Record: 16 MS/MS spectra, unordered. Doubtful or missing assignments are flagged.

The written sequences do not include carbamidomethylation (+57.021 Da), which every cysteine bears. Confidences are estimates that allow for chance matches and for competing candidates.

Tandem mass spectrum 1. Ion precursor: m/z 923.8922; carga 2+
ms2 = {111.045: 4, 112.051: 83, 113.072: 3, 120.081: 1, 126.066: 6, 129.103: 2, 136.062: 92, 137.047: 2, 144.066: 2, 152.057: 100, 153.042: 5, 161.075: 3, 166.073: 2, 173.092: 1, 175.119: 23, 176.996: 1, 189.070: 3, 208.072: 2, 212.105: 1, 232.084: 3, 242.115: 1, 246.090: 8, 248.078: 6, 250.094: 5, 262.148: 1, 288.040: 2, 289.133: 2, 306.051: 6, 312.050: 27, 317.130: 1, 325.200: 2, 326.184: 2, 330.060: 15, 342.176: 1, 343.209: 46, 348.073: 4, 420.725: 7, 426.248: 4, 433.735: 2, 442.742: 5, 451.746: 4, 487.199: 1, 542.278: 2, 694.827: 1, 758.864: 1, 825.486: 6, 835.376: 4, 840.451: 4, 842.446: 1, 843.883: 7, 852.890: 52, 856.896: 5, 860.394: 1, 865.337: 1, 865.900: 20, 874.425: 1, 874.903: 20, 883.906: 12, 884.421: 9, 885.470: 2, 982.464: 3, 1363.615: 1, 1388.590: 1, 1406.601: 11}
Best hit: GMGATSASSDGSGRTT[+79.9663]PAR
ID confidence: 85%
Alternative assignments: something unlisted, probability 15%
Order not fixed by the main ion series: G1-M2, T5-D10, G11-T16, P17-A18
Peak identities:
175.119 → y1
343.209 → y3
982.464 → y9
189.070 → b2
246.090 → b3
317.130 → b4
865.337 → b10
325.200 → y3-18
326.184 → y3-17
426.248 → y4-98
442.742 → y9-98(2+)
487.199 → b6-18
1406.601 → b16-98
161.075 → a2
289.133 → a4
874.903 → p-98(2+)

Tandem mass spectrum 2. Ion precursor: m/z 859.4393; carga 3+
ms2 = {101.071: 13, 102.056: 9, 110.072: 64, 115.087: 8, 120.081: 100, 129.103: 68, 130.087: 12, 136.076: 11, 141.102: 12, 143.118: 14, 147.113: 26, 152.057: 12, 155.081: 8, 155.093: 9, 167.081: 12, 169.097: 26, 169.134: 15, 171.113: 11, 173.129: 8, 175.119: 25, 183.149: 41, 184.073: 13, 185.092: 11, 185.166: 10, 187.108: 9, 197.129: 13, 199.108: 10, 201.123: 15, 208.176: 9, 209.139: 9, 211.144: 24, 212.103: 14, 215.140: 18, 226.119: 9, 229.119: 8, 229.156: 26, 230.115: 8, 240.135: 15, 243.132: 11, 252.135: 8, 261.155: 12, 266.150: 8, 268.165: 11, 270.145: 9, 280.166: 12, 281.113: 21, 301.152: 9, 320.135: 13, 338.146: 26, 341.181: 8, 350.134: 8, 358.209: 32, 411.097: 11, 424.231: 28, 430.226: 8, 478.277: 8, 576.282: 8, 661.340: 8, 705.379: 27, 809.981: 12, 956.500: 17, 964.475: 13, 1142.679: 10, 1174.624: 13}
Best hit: EAHPPAPNTT[+79.9663]PGLAPVKIPSTTATK
ID confidence: 50%
Alternative assignments: EAHPPAPNT[+79.9663]TPGLAPVKIPSTTATK, probability 10%; something unlisted, probability 40%
Positional isomers that this scan does not fully resolve.
Peak identities for the leading candidate:
147.113 → y1
705.379 → y7
1142.679 → y11
338.146 → b3
129.103 → y1-18
130.087 → y1-17
320.135 → b3-18
102.056 → a1
110.072 → Imm-H

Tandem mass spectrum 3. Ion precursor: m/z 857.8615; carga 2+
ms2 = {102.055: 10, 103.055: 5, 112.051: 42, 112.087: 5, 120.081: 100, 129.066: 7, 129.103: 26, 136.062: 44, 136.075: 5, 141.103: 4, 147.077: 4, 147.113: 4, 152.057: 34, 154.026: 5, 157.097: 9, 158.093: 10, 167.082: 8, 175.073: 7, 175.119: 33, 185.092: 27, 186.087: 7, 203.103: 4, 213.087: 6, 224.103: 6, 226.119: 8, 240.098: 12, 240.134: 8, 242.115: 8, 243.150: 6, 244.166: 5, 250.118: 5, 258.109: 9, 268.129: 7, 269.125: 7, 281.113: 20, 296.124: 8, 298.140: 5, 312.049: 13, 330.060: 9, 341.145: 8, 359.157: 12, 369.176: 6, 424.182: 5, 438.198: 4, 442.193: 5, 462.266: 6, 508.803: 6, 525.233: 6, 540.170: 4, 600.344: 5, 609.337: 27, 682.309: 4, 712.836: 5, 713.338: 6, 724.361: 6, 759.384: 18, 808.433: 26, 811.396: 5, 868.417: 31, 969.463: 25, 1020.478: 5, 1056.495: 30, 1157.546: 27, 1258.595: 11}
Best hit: SST[+79.9663]TTTSTGSDFSTVR
ID confidence: 60%
Alternative assignments: SSTT[+79.9663]TTSTGSDFSTVR, probability 15%; SS[+79.9663]TTTTSTGSDFSTVR, probability 10%; S[+79.9663]STTTTSTGSDFSTVR, probability 10%
Positional isomers that this scan does not fully resolve.
Peak identities for the leading candidate:
175.119 → y1
462.266 → y4
609.337 → y5
724.361 → y6
811.396 → y7
868.417 → y8
969.463 → y9
1056.495 → y10
1157.546 → y11
1258.595 → y12
175.073 → b2
158.093 → y1-17
258.109 → b3-98
359.157 → b4-98
540.170 → b5-18
147.077 → a2
185.092 → internal TT-18
203.103 → internal TT
112.087 → Imm-R-17
120.081 → Imm-F

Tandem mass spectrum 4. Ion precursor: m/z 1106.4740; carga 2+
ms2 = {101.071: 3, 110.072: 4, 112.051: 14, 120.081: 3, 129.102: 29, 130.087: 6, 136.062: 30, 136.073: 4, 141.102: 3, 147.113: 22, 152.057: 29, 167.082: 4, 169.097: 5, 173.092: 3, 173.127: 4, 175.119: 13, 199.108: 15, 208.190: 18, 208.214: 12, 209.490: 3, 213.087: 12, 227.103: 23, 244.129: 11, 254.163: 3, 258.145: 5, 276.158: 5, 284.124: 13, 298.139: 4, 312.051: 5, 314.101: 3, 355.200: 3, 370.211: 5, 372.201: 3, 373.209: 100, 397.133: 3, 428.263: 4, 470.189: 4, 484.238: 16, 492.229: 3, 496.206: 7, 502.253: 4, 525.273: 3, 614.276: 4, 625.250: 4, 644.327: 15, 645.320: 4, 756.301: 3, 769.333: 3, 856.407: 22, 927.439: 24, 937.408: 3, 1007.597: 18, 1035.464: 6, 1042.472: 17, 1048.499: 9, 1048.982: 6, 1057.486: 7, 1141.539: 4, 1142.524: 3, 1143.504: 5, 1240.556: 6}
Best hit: KATS[+79.9663]EDVEMVDAPDAAEPEK
ID confidence: 75%
Alternative assignments: KAT[+79.9663]SEDVEMVDAPDAAEPEK, probability 20%
Positional isomers that this scan does not fully resolve.
Peak identities for the leading candidate:
147.113 → y1
276.158 → y2
373.209 → y3
502.253 → y4
644.327 → y6
856.407 → y8
927.439 → y9
1042.472 → y10
1141.539 → y11
129.102 → y1-18
130.087 → y1-17
258.145 → y2-18
355.200 → y3-18
484.238 → y4-18
370.211 → b4-98
614.276 → b6-98
1057.486 → p-98(2+)
141.102 → internal AP-28
169.097 → internal AP
173.092 → internal AT
199.108 → internal EP-28
213.087 → internal PD
227.103 → internal EP
284.124 → internal DAP
298.139 → internal AEP

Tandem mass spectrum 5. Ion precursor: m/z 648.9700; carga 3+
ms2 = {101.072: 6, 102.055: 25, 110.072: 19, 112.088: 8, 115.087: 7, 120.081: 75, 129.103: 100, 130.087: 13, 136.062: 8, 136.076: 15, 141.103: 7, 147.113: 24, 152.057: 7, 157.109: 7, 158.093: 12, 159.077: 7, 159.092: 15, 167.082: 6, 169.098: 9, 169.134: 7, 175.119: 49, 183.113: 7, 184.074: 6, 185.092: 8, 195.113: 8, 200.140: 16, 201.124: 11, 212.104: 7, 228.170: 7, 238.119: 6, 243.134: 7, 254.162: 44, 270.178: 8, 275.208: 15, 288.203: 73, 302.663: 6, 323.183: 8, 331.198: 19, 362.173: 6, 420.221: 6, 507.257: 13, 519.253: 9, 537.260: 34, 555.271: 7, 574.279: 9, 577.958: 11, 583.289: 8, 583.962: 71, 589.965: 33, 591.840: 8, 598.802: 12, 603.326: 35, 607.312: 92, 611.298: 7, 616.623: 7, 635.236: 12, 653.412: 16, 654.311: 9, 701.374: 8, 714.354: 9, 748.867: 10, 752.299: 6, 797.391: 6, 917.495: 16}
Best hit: AKS[+79.9663]VNGDFEGDEELVKK
ID confidence: 90%
Alternative assignments: -
Order not fixed by the main ion series: A1-K2, V4-D7, F8-E9, G10-V15
Peak identities:
147.113 → y1
275.208 → y2
917.495 → y8
200.140 → b2
184.074 → b3(2+)
752.299 → b7
129.103 → y1-18
130.087 → y1-17
183.113 → b2-17
102.055 → Imm-E
120.081 → Imm-F

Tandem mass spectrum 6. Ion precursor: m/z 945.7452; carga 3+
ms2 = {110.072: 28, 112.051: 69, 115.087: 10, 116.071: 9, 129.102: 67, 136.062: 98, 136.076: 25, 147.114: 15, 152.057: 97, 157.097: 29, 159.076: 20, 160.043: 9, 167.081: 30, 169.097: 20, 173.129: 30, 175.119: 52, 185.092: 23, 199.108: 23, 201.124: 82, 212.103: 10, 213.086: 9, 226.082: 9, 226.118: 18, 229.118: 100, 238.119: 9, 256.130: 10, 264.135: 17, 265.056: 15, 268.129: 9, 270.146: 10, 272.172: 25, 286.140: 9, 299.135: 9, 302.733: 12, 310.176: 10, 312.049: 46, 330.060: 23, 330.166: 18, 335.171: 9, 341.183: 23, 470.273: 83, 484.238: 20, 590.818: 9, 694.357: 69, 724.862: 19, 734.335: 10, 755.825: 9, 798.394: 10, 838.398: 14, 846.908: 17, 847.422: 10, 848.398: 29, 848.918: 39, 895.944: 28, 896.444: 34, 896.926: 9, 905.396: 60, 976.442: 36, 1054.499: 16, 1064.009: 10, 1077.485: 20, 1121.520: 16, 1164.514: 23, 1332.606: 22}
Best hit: VETPS[+79.9663]PSISRTST[+79.9663]PASTAGGGSYSSYK
ID confidence: 35%
Alternative assignments: VETPS[+79.9663]PSISRTS[+79.9663]TPASTAGGGSYSSYK, probability 15%; VETPS[+79.9663]PS[+79.9663]ISRTSTPASTAGGGSYSSYK, probability 15%; VETPS[+79.9663]PSIS[+79.9663]RTSTPASTAGGGSYSSYK, probability 10%; something unlisted, probability 25%
Positional isomers that this scan does not fully resolve.
Peak identities for the leading candidate:
147.114 → y1
310.176 → y2
199.108 → y3(2+)
484.238 → y4
734.335 → y6
905.396 → y9
976.442 → y10
1077.485 → y11
1164.514 → y12
1332.606 → y14
229.118 → b2
330.166 → b3
129.102 → y1-18
201.124 → a2
238.119 → internal PAS-18
256.130 → internal PAS
136.076 → Imm-Y

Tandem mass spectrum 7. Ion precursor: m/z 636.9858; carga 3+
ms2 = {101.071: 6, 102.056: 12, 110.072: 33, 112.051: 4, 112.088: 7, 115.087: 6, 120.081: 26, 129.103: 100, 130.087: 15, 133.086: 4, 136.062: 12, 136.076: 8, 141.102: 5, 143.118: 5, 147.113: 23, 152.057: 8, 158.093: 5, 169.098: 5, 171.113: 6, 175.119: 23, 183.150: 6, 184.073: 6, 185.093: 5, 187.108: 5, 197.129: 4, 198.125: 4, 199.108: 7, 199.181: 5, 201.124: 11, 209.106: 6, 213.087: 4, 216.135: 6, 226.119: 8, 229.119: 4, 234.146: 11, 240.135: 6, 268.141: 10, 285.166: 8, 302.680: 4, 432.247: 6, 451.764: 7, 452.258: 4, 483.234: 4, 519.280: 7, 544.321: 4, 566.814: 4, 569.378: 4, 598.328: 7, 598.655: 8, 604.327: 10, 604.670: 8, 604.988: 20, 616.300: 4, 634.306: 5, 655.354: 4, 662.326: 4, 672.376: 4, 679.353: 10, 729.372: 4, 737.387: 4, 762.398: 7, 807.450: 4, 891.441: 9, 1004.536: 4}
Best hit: QRPS[+79.9663]LDKLEKDSPTSK
ID confidence: 99%
Alternative assignments: -
Order not fixed by the main ion series: Q1-R2, P3-D6, P13-T14
Peak identities:
147.113 → y1
234.146 → y2
432.247 → y4
519.280 → y5
634.306 → y6
762.398 → y7
891.441 → y8
1004.536 → y9
566.814 → y10(2+)
285.166 → b2
129.103 → y1-18
130.087 → y1-17
216.135 → y2-18
616.300 → y6-18
268.141 → b2-17
679.353 → b6-98
807.450 → b7-98
101.071 → a1
604.327 → p-98(3+)
102.056 → Imm-E
112.088 → Imm-R-17

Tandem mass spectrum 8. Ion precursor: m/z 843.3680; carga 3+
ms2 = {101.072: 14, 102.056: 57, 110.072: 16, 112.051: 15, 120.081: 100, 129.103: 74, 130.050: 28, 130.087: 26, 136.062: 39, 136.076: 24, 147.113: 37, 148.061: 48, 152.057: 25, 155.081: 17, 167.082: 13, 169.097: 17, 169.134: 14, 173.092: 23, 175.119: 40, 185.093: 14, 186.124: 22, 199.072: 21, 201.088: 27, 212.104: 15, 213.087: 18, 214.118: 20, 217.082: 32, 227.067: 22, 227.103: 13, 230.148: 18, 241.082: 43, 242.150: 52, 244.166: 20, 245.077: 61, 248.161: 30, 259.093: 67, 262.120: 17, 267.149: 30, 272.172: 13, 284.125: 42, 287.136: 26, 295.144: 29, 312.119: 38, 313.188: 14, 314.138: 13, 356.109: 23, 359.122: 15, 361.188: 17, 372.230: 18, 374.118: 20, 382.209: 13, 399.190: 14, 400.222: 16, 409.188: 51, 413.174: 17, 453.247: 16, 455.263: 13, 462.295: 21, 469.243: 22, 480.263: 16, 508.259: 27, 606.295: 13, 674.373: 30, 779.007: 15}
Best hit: AS[+79.9663]ETTKQEIDYS[+79.9663]LNNPDTLTK
ID confidence: 15%
Alternative assignments: ASET[+79.9663]TKQEIDYS[+79.9663]LNNPDTLTK, probability 10%; ASETT[+79.9663]KQEIDYS[+79.9663]LNNPDTLTK, probability 10%; AS[+79.9663]ET[+79.9663]TKQEIDYSLNNPDTLTK, probability 5%; something unlisted, probability 60%
Positional isomers that this scan does not fully resolve.
Peak identities for the leading candidate:
147.113 → y1
248.161 → y2
462.295 → y4
674.373 → y6
129.103 → y1-18
130.087 → y1-17
230.148 → y2-18
101.072 → Imm-Q
102.056 → Imm-E
136.076 → Imm-Y

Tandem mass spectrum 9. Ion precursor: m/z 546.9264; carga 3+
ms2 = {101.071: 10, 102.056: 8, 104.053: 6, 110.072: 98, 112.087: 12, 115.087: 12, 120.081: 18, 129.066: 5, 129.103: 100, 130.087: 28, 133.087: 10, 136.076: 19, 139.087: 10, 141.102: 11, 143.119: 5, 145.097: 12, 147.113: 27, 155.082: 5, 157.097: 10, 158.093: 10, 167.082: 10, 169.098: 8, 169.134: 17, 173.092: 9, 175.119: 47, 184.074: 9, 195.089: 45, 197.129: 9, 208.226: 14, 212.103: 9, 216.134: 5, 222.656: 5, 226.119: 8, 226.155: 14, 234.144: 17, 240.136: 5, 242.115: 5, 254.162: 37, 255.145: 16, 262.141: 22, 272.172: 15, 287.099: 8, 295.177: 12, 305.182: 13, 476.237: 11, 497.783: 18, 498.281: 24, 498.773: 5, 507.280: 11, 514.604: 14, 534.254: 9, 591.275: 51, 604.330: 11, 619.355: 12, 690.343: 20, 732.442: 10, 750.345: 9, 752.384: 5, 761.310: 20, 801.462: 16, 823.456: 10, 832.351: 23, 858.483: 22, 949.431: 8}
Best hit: RPT[+79.9663]WASAVVGGGDASK
ID confidence: 90%
Alternative assignments: RPTWAS[+79.9663]AVVGGGDASK, probability 10%
Positional isomers that this scan does not fully resolve.
Order not fixed by the main ion series: R1-P2, T3-V8, G11-D13
Peak identities for the leading candidate:
147.113 → y1
234.144 → y2
305.182 → y3
534.254 → y6
591.275 → y7
690.343 → y8
254.162 → b2
949.431 → b8
129.103 → y1-18
130.087 → y1-17
216.134 → y2-18
262.141 → b4-98(2+)
761.310 → b6-18
752.384 → b7-98
832.351 → b7-18
287.099 → internal GGGD
112.087 → Imm-R-17

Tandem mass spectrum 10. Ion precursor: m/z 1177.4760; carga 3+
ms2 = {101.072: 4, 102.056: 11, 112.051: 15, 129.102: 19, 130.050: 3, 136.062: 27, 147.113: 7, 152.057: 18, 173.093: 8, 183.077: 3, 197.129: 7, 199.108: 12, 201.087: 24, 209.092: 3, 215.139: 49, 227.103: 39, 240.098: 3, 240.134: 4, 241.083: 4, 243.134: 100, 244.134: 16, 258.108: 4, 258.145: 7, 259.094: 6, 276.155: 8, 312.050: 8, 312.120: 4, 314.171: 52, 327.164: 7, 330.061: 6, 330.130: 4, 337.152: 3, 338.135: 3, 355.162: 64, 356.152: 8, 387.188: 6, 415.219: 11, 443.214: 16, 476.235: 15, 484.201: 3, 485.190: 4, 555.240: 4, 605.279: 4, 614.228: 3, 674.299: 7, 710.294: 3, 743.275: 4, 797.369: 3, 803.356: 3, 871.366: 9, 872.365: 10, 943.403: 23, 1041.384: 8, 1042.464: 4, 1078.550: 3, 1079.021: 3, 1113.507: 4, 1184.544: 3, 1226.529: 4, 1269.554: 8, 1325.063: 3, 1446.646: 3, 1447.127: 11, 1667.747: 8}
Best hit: LEAEPEQPEEEEEKPEQEAAVAS[+79.9663]ES[+79.9663]EAEEK
ID confidence: 90%
Alternative assignments: -
Order not fixed by the main ion series: L1-E2, P5-Q7, P8-S25, A27-E28
Peak identities:
147.113 → y1
276.155 → y2
476.235 → y4
605.279 → y5
243.134 → b2
314.171 → b3
443.214 → b4
797.369 → b7
129.102 → y1-18
258.145 → y2-18
387.188 → y3-18
674.299 → y6-98
1041.384 → y9-98
215.139 → a2
415.219 → a4
312.120 → internal EAE-18
330.130 → internal EAE
337.152 → internal PEQ-18
355.162 → internal PEQ
484.201 → internal EPEQ
485.190 → internal PEEE
555.240 → internal PEQEA
614.228 → internal PEEEE
743.275 → internal PEEEEE
101.072 → Imm-Q
102.056 → Imm-E

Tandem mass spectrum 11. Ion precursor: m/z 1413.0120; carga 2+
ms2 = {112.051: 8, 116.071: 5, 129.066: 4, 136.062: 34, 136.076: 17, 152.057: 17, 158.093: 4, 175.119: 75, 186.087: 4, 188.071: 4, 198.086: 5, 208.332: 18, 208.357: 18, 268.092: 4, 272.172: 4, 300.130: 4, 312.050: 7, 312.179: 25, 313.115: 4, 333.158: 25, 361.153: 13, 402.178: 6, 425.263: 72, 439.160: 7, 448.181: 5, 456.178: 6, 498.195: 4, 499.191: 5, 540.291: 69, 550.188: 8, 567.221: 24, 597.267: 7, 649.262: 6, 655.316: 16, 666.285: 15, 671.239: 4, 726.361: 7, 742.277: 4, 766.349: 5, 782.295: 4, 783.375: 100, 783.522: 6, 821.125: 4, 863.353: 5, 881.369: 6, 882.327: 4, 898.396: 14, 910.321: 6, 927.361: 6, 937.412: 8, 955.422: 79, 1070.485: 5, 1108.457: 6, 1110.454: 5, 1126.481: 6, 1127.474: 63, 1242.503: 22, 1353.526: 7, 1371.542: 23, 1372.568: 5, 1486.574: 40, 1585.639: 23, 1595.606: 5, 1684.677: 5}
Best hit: GASYS[+79.9663]S[+79.9663]ENGQVVDEDGDGDGADDLHR
ID confidence: 65%
Alternative assignments: GAS[+79.9663]YSS[+79.9663]ENGQVVDEDGDGDGADDLHR, probability 25%
Positional isomers that this scan does not fully resolve.
Peak identities for the leading candidate:
175.119 → y1
312.179 → y2
425.263 → y3
540.291 → y4
655.316 → y5
726.361 → y6
783.375 → y7
898.396 → y8
955.422 → y9
1127.474 → y11
1242.503 → y12
1371.542 → y13
1486.574 → y14
1585.639 → y15
129.066 → b2
158.093 → y1-17
766.349 → y7-17
881.369 → y8-17
937.412 → y9-18
1110.454 → y11-17
1353.526 → y13-18
198.086 → b3-18
361.153 → b4-18
448.181 → b5-98
186.087 → internal GQ
300.130 → internal NGQ
136.076 → Imm-Y

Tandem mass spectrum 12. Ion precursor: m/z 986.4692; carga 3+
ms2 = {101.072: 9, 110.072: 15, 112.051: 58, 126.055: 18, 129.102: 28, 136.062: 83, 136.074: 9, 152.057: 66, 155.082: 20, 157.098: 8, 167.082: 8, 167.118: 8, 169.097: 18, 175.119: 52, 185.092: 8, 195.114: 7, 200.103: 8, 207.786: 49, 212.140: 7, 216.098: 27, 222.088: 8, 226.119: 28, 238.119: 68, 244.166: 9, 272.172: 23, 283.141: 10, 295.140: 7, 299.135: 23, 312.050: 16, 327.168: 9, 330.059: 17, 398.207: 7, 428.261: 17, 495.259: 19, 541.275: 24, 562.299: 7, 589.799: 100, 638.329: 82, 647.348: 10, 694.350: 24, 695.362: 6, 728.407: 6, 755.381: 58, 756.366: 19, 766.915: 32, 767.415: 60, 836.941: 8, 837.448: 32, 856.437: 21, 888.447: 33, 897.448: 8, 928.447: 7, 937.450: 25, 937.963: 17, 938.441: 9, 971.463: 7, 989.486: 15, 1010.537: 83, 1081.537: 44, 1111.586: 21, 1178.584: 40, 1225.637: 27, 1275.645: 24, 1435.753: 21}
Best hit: TGS[+79.9663]PAVTPGPGHNLSAASPPPQTPGGSQGPR
ID confidence: 35%
Alternative assignments: TGSPAVT[+79.9663]PGPGHNLSAASPPPQTPGGSQGPR, probability 25%; T[+79.9663]GSPAVTPGPGHNLSAASPPPQTPGGSQGPR, probability 15%; TGSPAVTPGPGHNLS[+79.9663]AASPPPQTPGGSQGPR, probability 5%; something unlisted, probability 20%
Positional isomers that this scan does not fully resolve.
Peak identities for the leading candidate:
175.119 → y1
272.172 → y2
755.381 → y8
856.437 → y9
1081.537 → y11
541.275 → y11(2+)
1178.584 → y12
589.799 → y12(2+)
1275.645 → y13
638.329 → y13(2+)
495.259 → b6-98
283.141 → internal QGP
299.135 → internal PGGS
327.168 → internal PQT
101.072 → Imm-Q
110.072 → Imm-H

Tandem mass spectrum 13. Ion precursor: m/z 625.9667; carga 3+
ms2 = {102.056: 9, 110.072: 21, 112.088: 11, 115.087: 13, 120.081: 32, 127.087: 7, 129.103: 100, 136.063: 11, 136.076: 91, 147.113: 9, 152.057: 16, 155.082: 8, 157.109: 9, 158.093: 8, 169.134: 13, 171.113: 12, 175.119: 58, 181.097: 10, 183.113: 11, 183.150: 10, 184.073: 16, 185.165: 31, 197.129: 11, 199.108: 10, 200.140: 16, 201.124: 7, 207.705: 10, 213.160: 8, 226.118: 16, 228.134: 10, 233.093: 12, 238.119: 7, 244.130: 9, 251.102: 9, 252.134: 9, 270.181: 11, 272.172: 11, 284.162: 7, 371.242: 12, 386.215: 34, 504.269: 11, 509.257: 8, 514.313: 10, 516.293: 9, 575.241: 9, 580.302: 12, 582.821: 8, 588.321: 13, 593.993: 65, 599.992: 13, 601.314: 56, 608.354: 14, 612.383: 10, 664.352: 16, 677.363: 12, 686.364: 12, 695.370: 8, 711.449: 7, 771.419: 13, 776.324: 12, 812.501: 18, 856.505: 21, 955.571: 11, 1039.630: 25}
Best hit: YDKYGRPLTT[+79.9663]PPMTR
ID confidence: 70%
Alternative assignments: YDKYGRPLT[+79.9663]TPPMTR, probability 20%
Positional isomers that this scan does not fully resolve.
Peak identities for the leading candidate:
175.119 → y1
504.269 → y4
601.314 → y5
157.109 → y1-18
158.093 → y1-17
686.364 → b12-98(2+)
251.102 → a2
112.088 → Imm-R-17
136.076 → Imm-Y

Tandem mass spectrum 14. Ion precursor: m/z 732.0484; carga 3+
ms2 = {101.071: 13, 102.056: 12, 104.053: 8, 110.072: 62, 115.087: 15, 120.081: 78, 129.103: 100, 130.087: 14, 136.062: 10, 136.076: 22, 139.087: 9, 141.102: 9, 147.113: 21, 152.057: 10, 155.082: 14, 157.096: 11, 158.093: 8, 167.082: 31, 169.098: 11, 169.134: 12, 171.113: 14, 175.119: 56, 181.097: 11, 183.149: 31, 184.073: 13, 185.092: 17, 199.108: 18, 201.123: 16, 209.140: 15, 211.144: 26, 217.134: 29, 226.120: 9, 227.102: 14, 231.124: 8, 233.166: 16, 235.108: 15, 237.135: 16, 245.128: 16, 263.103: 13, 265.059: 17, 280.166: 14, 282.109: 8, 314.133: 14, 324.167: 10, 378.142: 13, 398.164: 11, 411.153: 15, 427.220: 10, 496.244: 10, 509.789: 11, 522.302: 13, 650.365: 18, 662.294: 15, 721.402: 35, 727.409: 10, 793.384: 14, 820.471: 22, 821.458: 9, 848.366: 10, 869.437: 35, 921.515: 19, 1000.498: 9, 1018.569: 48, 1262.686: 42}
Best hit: LPS[+79.9663]PSELKPFPTVAQTVFR
ID confidence: 95%
Alternative assignments: -
Order not fixed by the main ion series: L1-P2, P4-K8, P9-F10, T16-F18
Peak identities:
175.119 → y1
522.302 → y4
650.365 → y5
721.402 → y6
820.471 → y7
921.515 → y8
1018.569 → y9
509.789 → y9(2+)
1262.686 → y11
211.144 → b2
378.142 → b3
158.093 → y1-17
280.166 → b3-98
183.149 → a2
314.133 → internal PSE
427.220 → internal PSEL
101.071 → Imm-Q
102.056 → Imm-E
120.081 → Imm-F

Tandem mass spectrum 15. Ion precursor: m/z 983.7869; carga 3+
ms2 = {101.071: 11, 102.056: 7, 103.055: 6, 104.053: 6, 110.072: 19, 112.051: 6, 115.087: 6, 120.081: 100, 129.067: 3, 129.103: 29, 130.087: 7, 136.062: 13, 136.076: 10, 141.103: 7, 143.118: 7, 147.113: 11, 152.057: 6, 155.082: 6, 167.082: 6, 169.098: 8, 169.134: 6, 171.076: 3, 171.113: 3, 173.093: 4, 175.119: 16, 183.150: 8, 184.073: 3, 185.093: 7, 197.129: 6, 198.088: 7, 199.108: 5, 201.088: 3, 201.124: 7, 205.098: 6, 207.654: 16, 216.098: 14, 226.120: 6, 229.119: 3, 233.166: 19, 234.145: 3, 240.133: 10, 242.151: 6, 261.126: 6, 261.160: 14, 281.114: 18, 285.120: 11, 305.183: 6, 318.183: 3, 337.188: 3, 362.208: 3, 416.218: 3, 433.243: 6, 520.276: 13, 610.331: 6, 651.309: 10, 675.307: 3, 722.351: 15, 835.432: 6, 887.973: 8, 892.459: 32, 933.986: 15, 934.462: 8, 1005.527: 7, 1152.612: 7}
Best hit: LFTSGSFSSSQSQSQS[+79.9663]AFIGLAMSQASK
ID confidence: 20%
Alternative assignments: LFTS[+79.9663]GSFSSSQSQSQSAFIGLAMSQASK, probability 15%; LFTSGS[+79.9663]FSSSQSQSQSAFIGLAMSQASK, probability 15%; LFTSGSFSSSQSQS[+79.9663]QSAFIGLAMSQASK, probability 10%; something unlisted, probability 40%
Positional isomers that this scan does not fully resolve.
Peak identities for the leading candidate:
147.113 → y1
234.145 → y2
305.183 → y3
433.243 → y4
520.276 → y5
651.309 → y6
722.351 → y7
835.432 → y8
892.459 → y9
1005.527 → y10
1152.612 → y11
261.160 → b2
362.208 → b3
129.103 → y1-18
130.087 → y1-17
416.218 → y4-17
233.166 → a2
143.118 → internal IG-28
171.113 → internal IG
198.088 → internal SQ-18
216.098 → internal SQ
242.151 → internal GLA
318.183 → internal FIG
101.071 → Imm-Q
104.053 → Imm-M
120.081 → Imm-F

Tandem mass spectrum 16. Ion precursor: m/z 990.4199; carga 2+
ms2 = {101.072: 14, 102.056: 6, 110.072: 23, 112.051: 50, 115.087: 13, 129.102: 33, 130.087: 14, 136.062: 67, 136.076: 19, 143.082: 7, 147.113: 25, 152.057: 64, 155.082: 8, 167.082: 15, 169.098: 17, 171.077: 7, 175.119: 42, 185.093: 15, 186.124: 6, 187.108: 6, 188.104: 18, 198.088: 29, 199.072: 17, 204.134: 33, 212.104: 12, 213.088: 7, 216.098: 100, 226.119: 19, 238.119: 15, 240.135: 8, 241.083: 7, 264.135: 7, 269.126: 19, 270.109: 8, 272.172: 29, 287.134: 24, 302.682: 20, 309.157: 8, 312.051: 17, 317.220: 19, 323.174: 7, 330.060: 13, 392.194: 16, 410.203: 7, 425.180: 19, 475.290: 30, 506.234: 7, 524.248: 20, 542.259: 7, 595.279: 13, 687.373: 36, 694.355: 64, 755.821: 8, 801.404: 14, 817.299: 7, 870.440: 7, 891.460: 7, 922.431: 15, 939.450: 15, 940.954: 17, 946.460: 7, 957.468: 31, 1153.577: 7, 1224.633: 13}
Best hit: NTASS[+79.9663]VATLSS[+79.9663]NPDGTLGK
ID confidence: 30%
Alternative assignments: NTASSVAT[+79.9663]LSS[+79.9663]NPDGTLGK, probability 20%; NTASS[+79.9663]VATLS[+79.9663]SNPDGTLGK, probability 15%; NTAS[+79.9663]SVATLSS[+79.9663]NPDGTLGK, probability 10%; something unlisted, probability 25%
Positional isomers that this scan does not fully resolve.
Peak identities for the leading candidate:
147.113 → y1
204.134 → y2
317.220 → y3
475.290 → y5
687.373 → y7
801.404 → y8
216.098 → b2
287.134 → b3
129.102 → y1-18
130.087 → y1-17
186.124 → y2-18
187.108 → y2-17
870.440 → y9-98
957.468 → y10-98
198.088 → b2-18
199.072 → b2-17
269.126 → b3-18
270.109 → b3-17
542.259 → b6-98
188.104 → a2

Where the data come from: The sample was obtained from Neurospora crassa. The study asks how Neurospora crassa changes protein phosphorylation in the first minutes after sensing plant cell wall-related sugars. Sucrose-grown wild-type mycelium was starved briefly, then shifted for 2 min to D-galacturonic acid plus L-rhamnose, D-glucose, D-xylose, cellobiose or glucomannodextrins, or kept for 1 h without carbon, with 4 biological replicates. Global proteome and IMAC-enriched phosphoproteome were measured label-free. Digestion of the proteins employed trypsin. Tandem mass spectra were obtained on Q Exactive.